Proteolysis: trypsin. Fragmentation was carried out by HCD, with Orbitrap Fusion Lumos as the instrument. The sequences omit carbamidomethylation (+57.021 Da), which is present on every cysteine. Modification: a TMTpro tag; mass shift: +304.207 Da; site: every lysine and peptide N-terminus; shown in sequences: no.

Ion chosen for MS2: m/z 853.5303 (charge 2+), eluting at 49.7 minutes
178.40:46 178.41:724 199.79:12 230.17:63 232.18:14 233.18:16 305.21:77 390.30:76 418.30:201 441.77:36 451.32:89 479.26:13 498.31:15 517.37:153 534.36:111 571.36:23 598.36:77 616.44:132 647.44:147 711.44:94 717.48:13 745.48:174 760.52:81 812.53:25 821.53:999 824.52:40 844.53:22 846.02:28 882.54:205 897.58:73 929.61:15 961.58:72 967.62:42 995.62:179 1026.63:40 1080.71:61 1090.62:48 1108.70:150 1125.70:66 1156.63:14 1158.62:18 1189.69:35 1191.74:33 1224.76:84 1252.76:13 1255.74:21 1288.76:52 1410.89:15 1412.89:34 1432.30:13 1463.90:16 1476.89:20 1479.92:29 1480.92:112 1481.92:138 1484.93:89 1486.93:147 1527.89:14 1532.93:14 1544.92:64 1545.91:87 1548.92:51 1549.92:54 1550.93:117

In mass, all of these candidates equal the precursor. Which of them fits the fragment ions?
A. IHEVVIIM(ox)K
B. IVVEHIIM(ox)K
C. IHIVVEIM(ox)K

Selected: B, IVVEHIIM(ox)K. The number of matched b and y ions is 12 for A, 18 for B and 9 for C.

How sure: very strong
Peak assignments: [(305.21, "intact tag"), (390.30, "a1"), (418.30, "b1"), (441.77, "b5++"), (451.32, "y1"), (479.26, "internal VEHI"), (498.31, "b6++"), (517.37, "b2"), (534.36, "y2-CH4SO"), (598.36, "y2"), (616.44, "b3"), (647.44, "y3-CH4SO"), (711.44, "y3"), (717.48, "a4"), (745.48, "b4"), (760.52, "y4-CH4SO"), (821.53, "parent-CH4SO++"), (824.52, "y4"), (844.53, "parent-H2O++"), (882.54, "b5"), (897.58, "y5-CH4SO"), (961.58, "y5"), (967.62, "a6"), (995.62, "b6"), (1026.63, "y6-CH4SO"), (1080.71, "a7"), (1090.62, "y6"), (1108.70, "b7"), (1125.70, "y7-CH4SO"), (1189.69, "y7"), (1191.74, "b8-CH4SO"), (1224.76, "y8-CH4SO"), (1255.74, "b8"), (1288.76, "y8")]